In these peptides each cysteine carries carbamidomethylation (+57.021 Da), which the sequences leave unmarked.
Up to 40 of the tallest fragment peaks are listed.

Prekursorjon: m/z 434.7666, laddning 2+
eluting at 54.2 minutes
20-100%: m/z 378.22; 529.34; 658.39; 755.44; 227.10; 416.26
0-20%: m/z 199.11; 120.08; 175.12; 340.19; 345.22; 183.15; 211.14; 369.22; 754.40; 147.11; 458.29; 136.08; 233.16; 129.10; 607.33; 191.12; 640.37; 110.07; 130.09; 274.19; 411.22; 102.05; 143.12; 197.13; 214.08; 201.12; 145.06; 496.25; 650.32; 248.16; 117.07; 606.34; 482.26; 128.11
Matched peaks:
175.12 y1
274.19 y2
345.22 y3
416.26 y4
529.34 y5
658.39 y6
755.44 y7
378.22 y7 2+
211.14 b2
340.19 b3
640.37 y6-H2O
369.22 y7-H2O 2+
183.15 a2
199.11 internal PE-CO
227.10 internal PE
411.22 internal PEIA
482.26 internal PEIAA
102.05 imm E
Top candidate: IPEIAAVR (prob. 0.99)
PTMs: none
Formula: C39H69N11O11
Theoretical neutral mass: 867.5178 Da
Bonds covered: 7 of 7
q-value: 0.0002

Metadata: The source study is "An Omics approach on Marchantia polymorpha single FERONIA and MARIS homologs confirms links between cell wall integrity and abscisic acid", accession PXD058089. Source organism: Marchantia polymorpha. Recorded for this sample: run type: fraction series; material: thallus with rhizoids; pooled conditions: Tak-1, Tak-2, Mpfer-1, Mpmri-1; extract: strong cation exchange fractionation; fraction: SCX fraction 7. Protease: trypsin. Measured on Q Exactive Plus (HCD).